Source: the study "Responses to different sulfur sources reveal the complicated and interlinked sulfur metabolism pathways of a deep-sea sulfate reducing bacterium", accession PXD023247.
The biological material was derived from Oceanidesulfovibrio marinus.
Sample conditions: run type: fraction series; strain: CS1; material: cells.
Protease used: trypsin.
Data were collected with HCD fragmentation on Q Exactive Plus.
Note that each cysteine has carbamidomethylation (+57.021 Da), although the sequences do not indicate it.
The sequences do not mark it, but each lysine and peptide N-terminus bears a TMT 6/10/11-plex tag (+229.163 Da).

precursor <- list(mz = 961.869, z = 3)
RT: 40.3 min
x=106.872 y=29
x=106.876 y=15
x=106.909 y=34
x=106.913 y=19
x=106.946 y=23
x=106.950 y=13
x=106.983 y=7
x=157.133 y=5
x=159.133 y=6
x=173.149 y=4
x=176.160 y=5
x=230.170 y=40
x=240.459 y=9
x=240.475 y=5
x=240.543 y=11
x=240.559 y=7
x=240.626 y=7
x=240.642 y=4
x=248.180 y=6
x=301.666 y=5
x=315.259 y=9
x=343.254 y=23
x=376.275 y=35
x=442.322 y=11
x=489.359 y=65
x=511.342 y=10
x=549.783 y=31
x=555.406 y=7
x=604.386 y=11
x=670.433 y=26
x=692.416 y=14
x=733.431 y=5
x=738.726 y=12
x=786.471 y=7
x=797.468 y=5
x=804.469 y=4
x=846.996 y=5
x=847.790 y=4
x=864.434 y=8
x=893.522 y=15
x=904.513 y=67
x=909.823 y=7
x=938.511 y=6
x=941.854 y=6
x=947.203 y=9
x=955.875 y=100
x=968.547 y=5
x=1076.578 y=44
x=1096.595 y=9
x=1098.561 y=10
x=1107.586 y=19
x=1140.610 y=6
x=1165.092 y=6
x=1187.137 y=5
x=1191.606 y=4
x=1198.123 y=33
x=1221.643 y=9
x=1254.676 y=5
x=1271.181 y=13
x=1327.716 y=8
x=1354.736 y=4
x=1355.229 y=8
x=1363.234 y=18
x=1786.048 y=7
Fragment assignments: -
Candidates: not identified
Precursor neutral mass: 2882.585 Da